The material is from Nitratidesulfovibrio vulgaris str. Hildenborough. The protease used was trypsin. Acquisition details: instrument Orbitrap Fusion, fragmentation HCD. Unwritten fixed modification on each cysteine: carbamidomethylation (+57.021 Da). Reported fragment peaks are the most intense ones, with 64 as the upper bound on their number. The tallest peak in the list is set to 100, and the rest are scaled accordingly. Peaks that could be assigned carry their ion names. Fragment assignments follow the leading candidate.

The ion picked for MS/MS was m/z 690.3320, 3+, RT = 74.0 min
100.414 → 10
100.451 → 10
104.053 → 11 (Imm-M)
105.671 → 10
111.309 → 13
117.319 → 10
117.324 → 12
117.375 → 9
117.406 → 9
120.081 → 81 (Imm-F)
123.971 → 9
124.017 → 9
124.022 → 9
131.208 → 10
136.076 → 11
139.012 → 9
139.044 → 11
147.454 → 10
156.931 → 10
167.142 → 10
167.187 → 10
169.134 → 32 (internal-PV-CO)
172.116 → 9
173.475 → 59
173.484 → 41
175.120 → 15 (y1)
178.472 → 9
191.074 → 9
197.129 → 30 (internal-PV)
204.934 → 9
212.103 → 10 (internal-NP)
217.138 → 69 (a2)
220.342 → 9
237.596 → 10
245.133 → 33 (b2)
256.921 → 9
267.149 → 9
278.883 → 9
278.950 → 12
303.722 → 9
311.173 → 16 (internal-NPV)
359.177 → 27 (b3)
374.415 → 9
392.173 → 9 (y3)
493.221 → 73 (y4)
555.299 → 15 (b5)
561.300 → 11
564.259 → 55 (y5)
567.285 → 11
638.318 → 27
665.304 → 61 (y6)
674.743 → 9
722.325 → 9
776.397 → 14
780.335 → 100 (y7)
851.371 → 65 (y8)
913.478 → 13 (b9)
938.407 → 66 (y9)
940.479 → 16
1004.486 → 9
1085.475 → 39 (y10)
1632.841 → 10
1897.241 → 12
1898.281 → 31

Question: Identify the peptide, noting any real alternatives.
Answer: MINPVISGTAFSADTATGCR
ID confidence: 99%

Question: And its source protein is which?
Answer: Phosphoenolpyruvate synthase (DVU_1833, Q72B07), residues 294 to 313.